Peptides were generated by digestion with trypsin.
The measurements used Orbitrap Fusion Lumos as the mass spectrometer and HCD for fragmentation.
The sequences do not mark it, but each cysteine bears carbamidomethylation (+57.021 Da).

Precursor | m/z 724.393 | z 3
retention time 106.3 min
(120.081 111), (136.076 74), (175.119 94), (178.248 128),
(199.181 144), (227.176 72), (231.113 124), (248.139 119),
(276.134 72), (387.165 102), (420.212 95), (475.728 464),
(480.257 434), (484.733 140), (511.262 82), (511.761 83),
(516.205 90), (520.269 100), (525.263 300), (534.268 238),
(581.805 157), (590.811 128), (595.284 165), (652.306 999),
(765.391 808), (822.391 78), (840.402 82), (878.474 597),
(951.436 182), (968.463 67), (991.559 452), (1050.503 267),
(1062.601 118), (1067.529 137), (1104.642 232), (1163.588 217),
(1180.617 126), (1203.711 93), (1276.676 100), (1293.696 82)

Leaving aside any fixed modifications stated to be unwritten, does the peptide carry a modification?
No, none to report.

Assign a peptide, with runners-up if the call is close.
QFQELGHQVIIIIGDFTGR (0.99)

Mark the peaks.
m/z 120.081: F immonium
m/z 175.119: y_1
m/z 199.181: int. II-CO
m/z 227.176: int. II
m/z 248.139: a_2
m/z 276.134: b_2
m/z 387.165: b_3-NH3
m/z 475.728: b_8-H2O++
m/z 480.257: y_4
m/z 484.733: b_8++
m/z 516.205: b_4-NH3
m/z 525.263: b_9-H2O++
m/z 534.268: b_9++
m/z 581.805: b_10-H2O++
m/z 590.811: b_10++
m/z 595.284: y_5
m/z 652.306: y_6
m/z 765.391: y_7
m/z 822.391: b_7-H2O
m/z 840.402: b_7
m/z 878.474: y_8
m/z 951.436: b_8-NH3
m/z 968.463: b_8
m/z 991.559: y_9
m/z 1050.503: b_9-NH3
m/z 1067.529: b_9
m/z 1104.642: y_10
m/z 1163.588: b_10-NH3
m/z 1180.617: b_10
m/z 1203.711: y_11
m/z 1276.676: b_11-NH3
m/z 1293.696: b_11